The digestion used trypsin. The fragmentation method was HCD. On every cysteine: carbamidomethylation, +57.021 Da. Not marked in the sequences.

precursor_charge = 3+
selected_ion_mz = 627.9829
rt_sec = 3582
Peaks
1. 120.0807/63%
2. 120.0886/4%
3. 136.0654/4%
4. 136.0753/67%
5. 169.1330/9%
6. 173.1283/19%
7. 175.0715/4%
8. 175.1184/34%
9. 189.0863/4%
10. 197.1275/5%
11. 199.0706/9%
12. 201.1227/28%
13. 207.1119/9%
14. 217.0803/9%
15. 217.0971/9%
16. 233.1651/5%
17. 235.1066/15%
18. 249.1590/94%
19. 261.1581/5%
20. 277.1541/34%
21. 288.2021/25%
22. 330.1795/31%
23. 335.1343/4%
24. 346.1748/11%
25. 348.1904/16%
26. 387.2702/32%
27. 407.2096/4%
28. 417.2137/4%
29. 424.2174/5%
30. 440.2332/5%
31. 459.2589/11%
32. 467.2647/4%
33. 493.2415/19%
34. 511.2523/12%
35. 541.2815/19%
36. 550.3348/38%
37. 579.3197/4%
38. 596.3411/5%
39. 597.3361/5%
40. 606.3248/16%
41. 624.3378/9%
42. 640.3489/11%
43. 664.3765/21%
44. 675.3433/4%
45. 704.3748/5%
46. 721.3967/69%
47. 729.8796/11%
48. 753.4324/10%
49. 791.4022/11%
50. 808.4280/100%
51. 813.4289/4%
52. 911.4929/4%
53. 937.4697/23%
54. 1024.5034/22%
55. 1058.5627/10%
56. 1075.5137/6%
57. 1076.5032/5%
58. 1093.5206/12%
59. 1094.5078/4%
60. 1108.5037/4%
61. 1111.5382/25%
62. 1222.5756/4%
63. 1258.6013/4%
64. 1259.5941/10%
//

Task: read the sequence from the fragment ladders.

The neutral mass of the precursor (m/z 627.9829, 3+) is 1880.927 Da.

Take water plus a proton (19.018) as the start and read the y series from the C-terminus:
y1 175.1184: +156.1006 = R
y2 288.2021: +113.0837 = L/I
y3 387.2702: +99.0681 = V
y4 550.3348: +163.0646 = Y
y5 664.3765: +114.0417 = N
y6 721.3967: +57.0202 = G
y7 808.4280: +87.0313 = S
y8 937.4697: +129.0417 = E
y9 1024.5034: +87.0337 = S
y10 1111.5382: +87.0348 = S
y11 1258.6013: +147.0631 = F
Whole peptide (MH+) minus the last y ion: 623.33 = an unresolved gap

b ions: N-terminus first, starting mass one proton (1.007):
b2 277.1541: +276.1468 = a gap (could be L/I + Y, in either order)
b3 424.2174: +147.0633 = F
b4 511.2523: +87.0349 = S
b5 624.3378: +113.0855 = L/I

Combined: [276.1468 Da]FSLFSSESGNYVLR. These steps give only the mass of each gap. L is written for L/I.

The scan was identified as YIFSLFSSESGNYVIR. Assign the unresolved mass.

276.1468: YI, 276.147 by calculation
Peptide mass: 1880.931 Da (calculated).

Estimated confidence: confident, 99%
Annotation:
120.0807 → imm F
136.0753 → imm Y
173.1283 → internal SL-CO
175.0715 → internal SS
175.1184 → y1
189.0863 → internal SE-CO
199.0706 → internal SE-H2O
201.1227 → internal SL
207.1119 → internal FS-CO
217.0803 → internal SE
217.0971 → internal FS-H2O
233.1651 → internal IF-CO
235.1066 → internal FS
249.1590 → a2
261.1581 → internal IF
277.1541 → b2
288.2021 → y2
330.1795 → internal IFS-H2O
335.1343 → internal GNY
348.1904 → internal IFS
387.2702 → y3
424.2174 → b3
493.2415 → b4-H2O
511.2523 → b4
550.3348 → y4
596.3411 → a5
606.3248 → b5-H2O
624.3378 → b5
664.3765 → y5
704.3748 → y6-NH3
721.3967 → y6
791.4022 → y7-NH3
808.4280 → y7
937.4697 → y8
1024.5034 → y9
1093.5206 → y10-H2O
1094.5078 → y10-NH3
1111.5382 → y10
1258.6013 → y11